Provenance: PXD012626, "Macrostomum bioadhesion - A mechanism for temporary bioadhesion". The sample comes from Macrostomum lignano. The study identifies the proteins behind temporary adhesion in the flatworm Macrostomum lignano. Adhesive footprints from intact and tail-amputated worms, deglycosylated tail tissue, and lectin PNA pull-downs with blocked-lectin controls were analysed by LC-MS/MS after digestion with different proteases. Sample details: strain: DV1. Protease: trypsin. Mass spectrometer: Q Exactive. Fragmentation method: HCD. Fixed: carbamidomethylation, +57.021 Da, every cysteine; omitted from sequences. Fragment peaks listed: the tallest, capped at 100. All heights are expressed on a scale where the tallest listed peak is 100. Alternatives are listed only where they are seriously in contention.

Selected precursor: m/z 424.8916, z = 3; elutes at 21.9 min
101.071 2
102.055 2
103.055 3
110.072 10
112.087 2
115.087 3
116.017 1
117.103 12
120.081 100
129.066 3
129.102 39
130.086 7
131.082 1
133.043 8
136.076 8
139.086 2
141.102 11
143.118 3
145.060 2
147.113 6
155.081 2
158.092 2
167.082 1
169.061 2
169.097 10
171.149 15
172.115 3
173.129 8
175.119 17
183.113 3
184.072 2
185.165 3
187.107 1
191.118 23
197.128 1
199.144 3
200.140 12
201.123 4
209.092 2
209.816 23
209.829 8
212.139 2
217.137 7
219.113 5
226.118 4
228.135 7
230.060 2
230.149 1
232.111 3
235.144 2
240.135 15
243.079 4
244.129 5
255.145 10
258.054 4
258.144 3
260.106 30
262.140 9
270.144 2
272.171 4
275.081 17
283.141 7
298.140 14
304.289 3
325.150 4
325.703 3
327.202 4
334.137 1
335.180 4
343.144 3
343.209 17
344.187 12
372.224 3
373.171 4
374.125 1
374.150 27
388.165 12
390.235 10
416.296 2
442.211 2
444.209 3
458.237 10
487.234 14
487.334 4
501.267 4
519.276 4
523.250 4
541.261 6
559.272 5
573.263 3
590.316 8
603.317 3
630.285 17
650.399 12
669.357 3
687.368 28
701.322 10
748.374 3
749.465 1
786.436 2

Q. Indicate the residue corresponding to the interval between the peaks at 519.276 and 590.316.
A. The gap comes to 71.040. The residue that fits is alanine (A), residue mass 71.037.

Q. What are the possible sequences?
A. VCNLVPAEKDK [99%]

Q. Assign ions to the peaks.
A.
mz,ion
147.113,y1
262.140,y2
390.235,y3
519.276,y4
590.316,y5
687.368,y6
344.187,y6++
786.436,y7
260.106,b2
374.150,b3
487.234,b4
129.102,y1-H2O
130.086,y1-NH3
244.129,y2-H2O
372.224,y3-H2O
187.107,y3-NH3++
501.267,y4-H2O
669.357,y6-H2O
335.180,y6-H2O++
232.111,a2
298.140,internal PAE
327.202,internal NLV
373.171,internal EKD
388.165,internal CNL
444.209,internal AEKD
541.261,internal PAEKD
102.055,immonium E
133.043,immonium C(cam)